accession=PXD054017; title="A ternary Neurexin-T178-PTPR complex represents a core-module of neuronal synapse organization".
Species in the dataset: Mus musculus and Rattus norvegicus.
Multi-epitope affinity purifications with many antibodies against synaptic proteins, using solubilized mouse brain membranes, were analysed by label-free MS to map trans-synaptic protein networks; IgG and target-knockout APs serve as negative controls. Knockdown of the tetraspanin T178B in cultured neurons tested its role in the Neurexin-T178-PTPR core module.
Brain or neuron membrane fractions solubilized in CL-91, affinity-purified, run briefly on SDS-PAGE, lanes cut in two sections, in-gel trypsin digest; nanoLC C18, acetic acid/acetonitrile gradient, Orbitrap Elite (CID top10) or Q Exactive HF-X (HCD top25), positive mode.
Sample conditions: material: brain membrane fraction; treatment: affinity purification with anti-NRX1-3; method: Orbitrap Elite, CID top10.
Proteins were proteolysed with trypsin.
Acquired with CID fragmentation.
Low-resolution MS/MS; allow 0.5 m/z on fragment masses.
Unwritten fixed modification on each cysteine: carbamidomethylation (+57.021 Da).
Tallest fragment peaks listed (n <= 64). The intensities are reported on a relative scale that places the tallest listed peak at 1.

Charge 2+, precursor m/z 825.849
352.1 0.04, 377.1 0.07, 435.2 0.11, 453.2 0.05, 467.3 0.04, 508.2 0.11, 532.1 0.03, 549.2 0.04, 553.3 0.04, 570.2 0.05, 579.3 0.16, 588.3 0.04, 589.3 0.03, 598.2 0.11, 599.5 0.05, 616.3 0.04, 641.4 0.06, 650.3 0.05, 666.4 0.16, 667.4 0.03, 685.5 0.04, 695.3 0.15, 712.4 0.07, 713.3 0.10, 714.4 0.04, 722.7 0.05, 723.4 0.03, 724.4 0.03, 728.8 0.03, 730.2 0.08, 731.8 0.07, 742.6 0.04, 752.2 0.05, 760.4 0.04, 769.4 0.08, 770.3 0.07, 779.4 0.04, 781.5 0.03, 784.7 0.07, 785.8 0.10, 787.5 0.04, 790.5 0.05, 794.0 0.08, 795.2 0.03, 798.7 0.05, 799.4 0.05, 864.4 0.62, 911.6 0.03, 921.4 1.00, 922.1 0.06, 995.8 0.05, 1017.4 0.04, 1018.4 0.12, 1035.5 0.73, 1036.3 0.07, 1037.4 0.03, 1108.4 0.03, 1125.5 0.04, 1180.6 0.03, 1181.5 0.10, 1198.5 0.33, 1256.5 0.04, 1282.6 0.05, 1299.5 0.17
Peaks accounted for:
| m/z | ion |
|---|---|
| 377.1 | y3 |
| 508.2 | y4 |
| 579.3 | y5 |
| 666.4 | y6 |
| 864.4 | y8 |
| 921.4 | y9 |
| 1035.5 | y10 |
| 1198.5 | y11 |
| 1299.5 | y12 |
| 650.3 | y12²⁺ |
| 760.4 | y14²⁺ |
| 352.1 | b3 |
| 453.2 | b4 |
| 616.3 | b5 |
| 730.2 | b6 |
| 1017.4 | y10-H2O |
| 1018.4 | y10-NH3 |
| 1181.5 | y11-NH3 |
| 1282.6 | y12-NH3 |
| 435.2 | b4-H2O |
| 598.2 | b5-H2O |
| 712.4 | b6-H2O |
| 713.3 | b6-NH3 |
| 769.4 | b7-H2O |
| 1125.5 | b11-H2O |
| 1256.5 | b12-H2O |
| 588.3 | a5 |
| 667.4 | y6 iso1 |
| 714.4 | b6-NH3 iso1 |
| 1036.3 | y10 iso1 |
What it could be:
  MGYTYNGPTSAMS[Formyl]SR (55%)
  MGYTYNGPTSAMSS[Formyl]R (35%)
Same sequence; the site is what is uncertain.